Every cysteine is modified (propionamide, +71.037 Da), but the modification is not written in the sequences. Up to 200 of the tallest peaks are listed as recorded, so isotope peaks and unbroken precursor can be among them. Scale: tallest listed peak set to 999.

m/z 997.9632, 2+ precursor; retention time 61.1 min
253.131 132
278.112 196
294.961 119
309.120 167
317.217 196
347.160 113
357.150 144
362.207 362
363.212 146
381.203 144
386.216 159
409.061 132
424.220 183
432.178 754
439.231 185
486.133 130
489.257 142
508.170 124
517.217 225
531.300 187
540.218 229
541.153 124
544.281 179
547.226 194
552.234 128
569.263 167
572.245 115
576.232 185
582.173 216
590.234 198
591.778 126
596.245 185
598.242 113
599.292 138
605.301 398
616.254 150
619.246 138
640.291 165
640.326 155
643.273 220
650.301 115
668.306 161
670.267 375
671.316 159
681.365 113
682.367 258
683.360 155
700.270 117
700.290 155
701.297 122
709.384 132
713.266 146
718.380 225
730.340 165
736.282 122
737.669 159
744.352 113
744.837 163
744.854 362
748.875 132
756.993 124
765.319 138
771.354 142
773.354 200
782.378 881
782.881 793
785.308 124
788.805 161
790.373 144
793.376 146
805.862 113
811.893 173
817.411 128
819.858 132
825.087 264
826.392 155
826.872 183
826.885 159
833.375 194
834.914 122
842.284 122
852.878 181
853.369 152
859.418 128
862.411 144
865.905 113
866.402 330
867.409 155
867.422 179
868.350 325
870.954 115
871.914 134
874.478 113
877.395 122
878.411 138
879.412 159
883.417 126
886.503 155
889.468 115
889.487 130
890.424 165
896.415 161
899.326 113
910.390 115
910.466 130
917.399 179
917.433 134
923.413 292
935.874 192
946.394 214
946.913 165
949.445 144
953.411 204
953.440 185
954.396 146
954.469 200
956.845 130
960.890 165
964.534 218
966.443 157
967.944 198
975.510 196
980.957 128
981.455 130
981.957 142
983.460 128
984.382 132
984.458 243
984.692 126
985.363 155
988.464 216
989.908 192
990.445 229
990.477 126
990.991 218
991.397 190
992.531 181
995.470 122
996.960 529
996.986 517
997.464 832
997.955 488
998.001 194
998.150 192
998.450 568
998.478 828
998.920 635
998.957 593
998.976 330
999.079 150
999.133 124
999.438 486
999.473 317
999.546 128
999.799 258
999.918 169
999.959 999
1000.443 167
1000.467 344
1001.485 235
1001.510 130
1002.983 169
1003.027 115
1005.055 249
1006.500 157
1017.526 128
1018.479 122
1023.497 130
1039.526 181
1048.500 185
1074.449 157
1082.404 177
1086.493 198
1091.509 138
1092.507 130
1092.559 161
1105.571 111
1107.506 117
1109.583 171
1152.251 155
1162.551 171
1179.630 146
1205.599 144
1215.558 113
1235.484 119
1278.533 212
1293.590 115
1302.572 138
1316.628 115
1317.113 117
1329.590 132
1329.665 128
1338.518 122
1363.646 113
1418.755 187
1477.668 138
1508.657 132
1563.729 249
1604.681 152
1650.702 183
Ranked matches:
1. DTQSPSTCSEGLLGWSQK (90%)
Elemental formula: C83H131N23O32S
Calculated mass: 1993.9051 Da
Mass error: +3.4 ppm
Intensity explained: 16%
Bond coverage: 6 of 17
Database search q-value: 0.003
Observed mass: 1993.912 Da
Labelled peaks: 362.207 y3; 363.212 y3 iso1; 432.178 b4; 544.281 y10-NH3(2+); 598.242 b6-H2O; 605.301 y5; 616.254 b6; 700.290 b7-NH3; 701.297 b7-NH3 iso1; 718.380 y6; 773.354 y14-H2O(2+); 782.378 y14(2+); 782.881 y14(2+) iso1; 997.955 parent(2+); 998.450 parent(2+) iso1; 998.957 parent(2+) iso2; 1017.526 y9; 1563.729 y14

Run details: Taxon: Homo sapiens. Recorded for this sample: material: cerebral cortex; clinical group: chronic traumatic encephalopathy; extract: sarkosyl-insoluble fraction. The peptides come from proteins digested with trypsin. The experiment used timsTOF Pro as its mass spectrometer.